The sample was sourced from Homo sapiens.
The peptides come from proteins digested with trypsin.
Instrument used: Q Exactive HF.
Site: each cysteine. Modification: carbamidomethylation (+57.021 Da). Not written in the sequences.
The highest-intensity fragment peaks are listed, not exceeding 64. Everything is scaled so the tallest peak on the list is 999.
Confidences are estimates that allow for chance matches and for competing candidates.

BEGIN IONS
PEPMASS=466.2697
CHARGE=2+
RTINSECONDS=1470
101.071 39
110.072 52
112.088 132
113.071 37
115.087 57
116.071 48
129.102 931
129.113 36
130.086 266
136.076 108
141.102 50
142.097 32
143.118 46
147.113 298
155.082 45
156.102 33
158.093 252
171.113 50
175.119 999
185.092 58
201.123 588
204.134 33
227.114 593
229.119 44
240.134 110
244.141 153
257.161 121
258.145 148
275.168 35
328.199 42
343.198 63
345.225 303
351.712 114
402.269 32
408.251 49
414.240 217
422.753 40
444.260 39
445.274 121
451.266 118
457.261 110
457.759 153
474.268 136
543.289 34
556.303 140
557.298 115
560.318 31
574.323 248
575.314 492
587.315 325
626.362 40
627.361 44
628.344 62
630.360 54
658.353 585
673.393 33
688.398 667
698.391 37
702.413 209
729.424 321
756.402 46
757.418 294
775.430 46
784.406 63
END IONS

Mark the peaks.
* 112.088 = immonium R-NH3
* 129.113 = immonium R
* 143.118 = internal AV-CO
* 158.093 = y1-NH3
* 171.113 = internal AV
* 175.119 = y1
* 227.114 = b2-NH3
* 244.141 = b2
* 257.161 = y2-NH3
* 328.199 = y3-NH3
* 345.225 = y3
* 414.240 = y7-NH3 2+
* 422.753 = y7 2+
* 457.261 = precursor-H2O 2+
* 457.759 = precursor-NH3 2+
* 474.268 = y4
* 575.314 = y5
* 587.315 = b5
* 630.360 = a6
* 658.353 = b6
* 688.398 = y6
* 729.424 = a7
* 757.418 = b7

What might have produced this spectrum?
SRLTEAVR [0.99]

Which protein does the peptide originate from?
Valine--tRNA ligase (VARS1, P26640), residues 989 to 996.

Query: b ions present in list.
b2, b5, b6 and b7.

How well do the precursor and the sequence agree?
The deviation from the calculated m/z of 466.2696 is +0.2 ppm.